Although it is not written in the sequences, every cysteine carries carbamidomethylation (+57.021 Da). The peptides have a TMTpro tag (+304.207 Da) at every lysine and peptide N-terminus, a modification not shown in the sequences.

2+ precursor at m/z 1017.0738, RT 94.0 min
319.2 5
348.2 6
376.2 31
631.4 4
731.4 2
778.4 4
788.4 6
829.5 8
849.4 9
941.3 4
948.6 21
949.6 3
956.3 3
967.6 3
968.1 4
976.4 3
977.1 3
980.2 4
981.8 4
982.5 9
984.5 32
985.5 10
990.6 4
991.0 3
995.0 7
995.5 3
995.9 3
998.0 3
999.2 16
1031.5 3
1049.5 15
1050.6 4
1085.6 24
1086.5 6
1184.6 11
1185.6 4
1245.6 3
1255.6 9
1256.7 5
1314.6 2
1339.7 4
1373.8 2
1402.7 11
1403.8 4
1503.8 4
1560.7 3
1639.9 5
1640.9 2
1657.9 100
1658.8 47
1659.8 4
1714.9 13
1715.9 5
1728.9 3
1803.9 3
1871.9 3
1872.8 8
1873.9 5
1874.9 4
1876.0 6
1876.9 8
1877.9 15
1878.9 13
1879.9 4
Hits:
* APGTFAVTPVGALLDSGR - 99%
Modifications: only the fixed ones | Explained intensity: 73% | Cleavages seen: 12 of 17 | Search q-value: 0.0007 | Protein: O-methyltransferase, family 2 (KY5_6801, A0A291QJB7) | Residues: 76-93 | Order not shown by the fragments: P9-V10, L13-D15, S16-R18
Ions assigned: y(17) at 1657.9, y(17) M+1 at 1658.8, y(10) at 984.5, b(1) at 376.2, y(11) at 1085.6, b(7) at 948.6, b(8) at 1049.5, b(15) at 1714.9, y(12) at 1184.6, y(14) at 1402.7, y(10) M+1 at 985.5, b(6) at 849.4, y(13) at 1255.6, y(17)++ at 829.5, y(8) at 788.4, y(11) M+1 at 1086.5, a(1) at 348.2, y(3) at 319.2, y(13) M+1 at 1256.7, b(15) M+1 at 1715.9, y(17)-H2O at 1639.9, y(12) M+1 at 1185.6, y(15) at 1503.8, y(14) M+1 at 1403.8, b(8) M+1 at 1050.6, b(4) at 631.4, b(5) at 778.4, b(10) at 1245.6, b(7) M+1 at 949.6, y(16) at 1560.7, y(10)-NH3 at 967.6, b(8)-H2O at 1031.5, b(12) at 1373.8, y(7) at 731.4

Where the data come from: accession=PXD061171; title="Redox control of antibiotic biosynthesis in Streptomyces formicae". Sample origin: Streptomyces formicae. Experimental condition: material: whole-cell biomass; medium: SFM agar; time: 5 days growth. The protein sample was treated with trypsin for digestion. How were the spectra acquired? On Orbitrap Eclipse, using CID. Expect fragment mass errors of up to 0.5 m/z.